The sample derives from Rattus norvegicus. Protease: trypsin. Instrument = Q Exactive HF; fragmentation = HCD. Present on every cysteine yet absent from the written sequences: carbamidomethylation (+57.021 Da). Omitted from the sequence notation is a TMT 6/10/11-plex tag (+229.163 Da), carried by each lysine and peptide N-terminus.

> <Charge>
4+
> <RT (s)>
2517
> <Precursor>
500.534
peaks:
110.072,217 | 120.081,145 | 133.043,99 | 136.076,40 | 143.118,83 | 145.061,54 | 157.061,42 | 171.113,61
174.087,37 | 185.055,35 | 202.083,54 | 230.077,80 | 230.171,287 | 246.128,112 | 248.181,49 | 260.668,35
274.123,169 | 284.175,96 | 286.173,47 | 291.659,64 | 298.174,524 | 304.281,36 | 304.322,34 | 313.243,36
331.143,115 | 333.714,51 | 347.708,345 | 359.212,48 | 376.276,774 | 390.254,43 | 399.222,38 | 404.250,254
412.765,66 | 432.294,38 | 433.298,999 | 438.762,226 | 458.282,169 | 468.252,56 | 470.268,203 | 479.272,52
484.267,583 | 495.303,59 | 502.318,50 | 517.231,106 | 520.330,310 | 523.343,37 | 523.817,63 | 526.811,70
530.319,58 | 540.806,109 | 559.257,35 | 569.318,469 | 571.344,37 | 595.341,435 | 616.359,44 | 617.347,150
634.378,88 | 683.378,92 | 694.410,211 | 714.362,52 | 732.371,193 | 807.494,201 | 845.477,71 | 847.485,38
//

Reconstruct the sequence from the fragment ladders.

For precursor m/z 500.534 and charge 4+: neutral mass 1998.107 Da.

y series, reading in from the C-terminus, initial value water plus a proton (19.018):
y1 376.276: +357.258 = K(+229.16)
y2 433.298: +57.022 = G
y3 520.330: +87.032 = S
y4 634.378: +114.048 = N
Whole peptide (MH+) minus the last y ion: 1364.74 = a gap of unknown composition

We read the b series from the N-terminus, starting from a proton (1.007):
b1 359.212: +358.205 = E with the terminal +229.16
b2 458.282: +99.070 = V
b3 595.341: +137.059 = H
b4 694.410: +99.069 = V
b5 807.494: +113.084 = L/I

Across the two ladders, b 807.494 to the complement of y 634.378: 558.25 = a gap of unknown composition

That gives EVHVL{558.25}NSGK; these steps do not settle the rest. L is written for L/I.

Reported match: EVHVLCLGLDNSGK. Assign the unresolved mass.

Gap 558.25 -> C(+57.02)LGLD (558.247)
The peptide's calculated mass is 1998.097 Da.

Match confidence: high
Assignments: imm. H = 110.072, imm. C(cam) = 133.043, int(LG-CO) = 143.118, int(SG) = 145.061, int(LG) = 171.113, int(NS-CO) = 174.087, int(NS) = 202.083, int(DN) = 230.077, whole tag = 230.171, int(LC-CO) = 246.128, y3++ = 260.668, int(LC) = 274.123, b3++ = 298.174, int(CLG) = 331.143, b4++ = 347.708, b1 = 359.212, y1 = 376.276, int(LGLD) = 399.222, b5++ = 404.250, y2 = 433.298, b2 = 458.282, b6++ = 484.267, y3-H2O = 502.318, y3 = 520.330, b7++ = 540.806, b8++ = 569.318, b3 = 595.341, y4-H2O = 616.359, y4-NH3 = 617.347, y4 = 634.378, b10++ = 683.378, b4 = 694.410, y5-NH3 = 732.371, b5 = 807.494